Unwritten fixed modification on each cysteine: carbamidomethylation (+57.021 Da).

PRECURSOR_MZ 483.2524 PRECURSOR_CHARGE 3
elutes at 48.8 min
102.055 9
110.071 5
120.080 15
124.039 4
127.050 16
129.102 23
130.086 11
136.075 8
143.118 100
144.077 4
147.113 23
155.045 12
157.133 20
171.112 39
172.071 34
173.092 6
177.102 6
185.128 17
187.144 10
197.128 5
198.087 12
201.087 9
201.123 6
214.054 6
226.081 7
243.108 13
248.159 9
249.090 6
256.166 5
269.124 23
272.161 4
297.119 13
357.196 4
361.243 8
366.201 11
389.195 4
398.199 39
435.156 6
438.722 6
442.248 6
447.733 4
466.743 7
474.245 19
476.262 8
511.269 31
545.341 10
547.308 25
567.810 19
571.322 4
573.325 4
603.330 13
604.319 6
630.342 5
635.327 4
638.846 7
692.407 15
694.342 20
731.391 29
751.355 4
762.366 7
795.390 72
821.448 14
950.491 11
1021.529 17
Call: GNAAIAEEFGKNVK
Confidence in the match: 90%
Molecular formula: C63H102N18O21 | Monoisotopic mass: 1446.7467 Da | Intensity explained: 34% | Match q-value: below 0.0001 | Residues whose order the peaks leave open: G1-N2, G10-V13
Annotation:
102.055 9 (immonium E)
110.071 5 (?)
120.080 15 (immonium F)
124.039 4 (?)
127.050 16 (?)
129.102 23 (y1-H2O+)
130.086 11 (y1-NH3+)
136.075 8 (?)
143.118 100 (?)
144.077 4 (a2+)
147.113 23 (y1+)
155.045 12 (b2-NH3+)
157.133 20 (?)
171.112 39 (?)
172.071 34 (b2+)
173.092 6 (?)
177.102 6 (?)
185.128 17 (?)
187.144 10 (?)
197.128 5 (?)
198.087 12 (?)
201.087 9 (?)
201.123 6 (?)
214.054 6 (?)
226.081 7 (b3-NH3+)
243.108 13 (b3+)
248.159 9 (?)
249.090 6 (?)
256.166 5 (AAI internal)
269.124 23 (?)
272.161 4 (?)
297.119 13 (b4-NH3+)
357.196 4 (?)
361.243 8 (?)
366.201 11 (?)
389.195 4 (?)
398.199 39 (?)
435.156 6 (?)
438.722 6 (?)
442.248 6 (?)
447.733 4 (?)
466.743 7 (y8-H2O++)
474.245 19 (?)
476.262 8 (?)
511.269 31 (y9++)
545.341 10 (y5+)
547.308 25 (?)
567.810 19 (y10++)
571.322 4 (?)
573.325 4 (?)
603.330 13 (y11++)
604.319 6 (?)
630.342 5 (?)
635.327 4 (?)
638.846 7 (y12++)
692.407 15 (y6+)
694.342 20 (?)
731.391 29 (?)
751.355 4 (?)
762.366 7 (?)
795.390 72 (?)
821.448 14 (y7+)
950.491 11 (y8+)
1021.529 17 (y9+)
Probably mixed in: AVTM[Oxidation]ADITK, charge 2, m/z 483.25; its peaks: b2+ 171.112, y2+ 248.159, b3+ 272.161, y3+ 361.243, y5+ 547.308, y6+ 694.342, y7+ 795.390

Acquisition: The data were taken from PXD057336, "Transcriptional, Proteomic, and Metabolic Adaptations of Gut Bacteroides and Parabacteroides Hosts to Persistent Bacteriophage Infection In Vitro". The digest was prepared with trypsin. MS2 spectra: HCD, acquired on Orbitrap Exploris 480.